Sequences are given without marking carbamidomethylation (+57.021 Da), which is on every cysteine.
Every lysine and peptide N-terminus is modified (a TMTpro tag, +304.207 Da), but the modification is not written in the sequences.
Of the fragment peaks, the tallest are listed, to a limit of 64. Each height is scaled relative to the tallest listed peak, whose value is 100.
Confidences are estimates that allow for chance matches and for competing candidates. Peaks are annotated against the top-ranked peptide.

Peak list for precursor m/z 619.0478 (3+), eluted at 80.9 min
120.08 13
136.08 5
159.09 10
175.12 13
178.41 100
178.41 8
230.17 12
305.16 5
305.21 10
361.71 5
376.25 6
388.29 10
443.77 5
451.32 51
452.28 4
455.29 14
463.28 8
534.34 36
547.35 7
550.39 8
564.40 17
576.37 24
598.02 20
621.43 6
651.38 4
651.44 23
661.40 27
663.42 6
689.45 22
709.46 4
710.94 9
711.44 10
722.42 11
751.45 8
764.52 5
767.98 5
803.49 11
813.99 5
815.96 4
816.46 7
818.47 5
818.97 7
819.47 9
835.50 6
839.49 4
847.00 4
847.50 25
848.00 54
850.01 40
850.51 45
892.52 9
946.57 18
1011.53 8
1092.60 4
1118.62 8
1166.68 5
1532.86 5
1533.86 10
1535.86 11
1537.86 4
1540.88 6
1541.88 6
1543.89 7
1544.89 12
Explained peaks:
- 120.08: Imm-F
- 175.12: y1
- 305.16: y2-NH3
- 305.21: tag ion
- 455.29: b3++
- 534.34: y4
- 547.35: b5++
- 661.40: b7++
- 710.94: b8++
- 711.44: b8++ isotope
- 816.46: y7-NH3
- 946.57: y8
- 1118.62: y10
Sequences that fit:
1) KGDLALDVLFR: secure
Chemical formula: C73[13C]14H145N17[15N]4O22; Monoisotopic mass: 1854.1224 Da; Intensity explained: 21%; Observed mass: 1854.122 Da; Order not fixed by the main ion series: G2-D3, L4-A5, L6-D7, L9-F10

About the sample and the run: Species: Homo sapiens. Sample details: strain: HCT116; material: cell lysate; extract: soluble fraction after 48-58 °C heat gradient; multiplexed treatments: water control, O-acetyl-ADP-ribose, ADP-ribose, nicotinamide, NAD, AMP (1 mM each). The proteins had been digested by trypsin. Instrument used: Orbitrap Fusion Lumos. Fragmentation used: HCD.